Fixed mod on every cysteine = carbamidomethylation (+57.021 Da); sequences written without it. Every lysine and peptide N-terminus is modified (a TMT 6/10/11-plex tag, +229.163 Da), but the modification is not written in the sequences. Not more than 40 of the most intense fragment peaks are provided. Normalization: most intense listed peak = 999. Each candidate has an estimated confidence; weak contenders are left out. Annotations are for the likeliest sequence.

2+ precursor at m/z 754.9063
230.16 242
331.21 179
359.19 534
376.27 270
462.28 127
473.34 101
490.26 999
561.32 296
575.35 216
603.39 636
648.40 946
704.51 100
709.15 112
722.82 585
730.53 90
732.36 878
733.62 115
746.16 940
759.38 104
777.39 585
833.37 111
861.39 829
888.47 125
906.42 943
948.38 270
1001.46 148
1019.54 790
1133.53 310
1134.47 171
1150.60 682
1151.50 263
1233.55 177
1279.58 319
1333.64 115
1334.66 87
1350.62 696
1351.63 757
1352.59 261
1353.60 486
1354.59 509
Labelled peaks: 490.26 -> y2 or b2, 648.40 -> y4, 906.42 -> y6, 746.16 -> p-H2O²⁺, 732.36 -> b4, 861.39 -> b5, 1019.54 -> y7, 1150.60 -> y8, 603.39 -> b3, 777.39 -> y5, 359.19 -> b1, 1133.53 -> b8, 561.32 -> y3, 948.38 -> b6, 376.27 -> y1, 1151.50 -> y8 isotope, 575.35 -> a3, 331.21 -> a1, 1134.47 -> b8 isotope, 1001.46 -> b7-H2O, 462.28 -> a2, 888.47 -> y6-H2O, 833.37 -> a5, 759.38 -> y5-H2O, 473.34 -> y2-NH3
Shortlist:
#1 EMIEESANK: 99%
Intensity explained: 71%; Cleavages seen: 7 of 8; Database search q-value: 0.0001; Protein match: Cell division control protein 45 homolog (CDC45, O75419); Location: 342-350

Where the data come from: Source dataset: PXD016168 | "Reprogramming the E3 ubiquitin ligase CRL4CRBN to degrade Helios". Sample species: Homo sapiens. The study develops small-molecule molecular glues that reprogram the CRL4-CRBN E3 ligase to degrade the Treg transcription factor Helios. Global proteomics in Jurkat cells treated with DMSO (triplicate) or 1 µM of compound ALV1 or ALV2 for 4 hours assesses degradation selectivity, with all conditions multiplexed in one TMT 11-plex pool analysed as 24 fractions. Sample conditions: run type: fraction series; strain: Jurkat; material: cells; health: T-cell acute lymphoblastic leukemia cell line; time: 4 hours; tmt channels: vehicle (DMSO) x3, ALV1 1 µM, ALV2 1 µM; fraction: 6. The peptides come from proteins digested with trypsin. MS2 spectra: CID, acquired on Orbitrap Fusion Lumos. Fragments were measured at unit resolution, so match them within 0.5 m/z.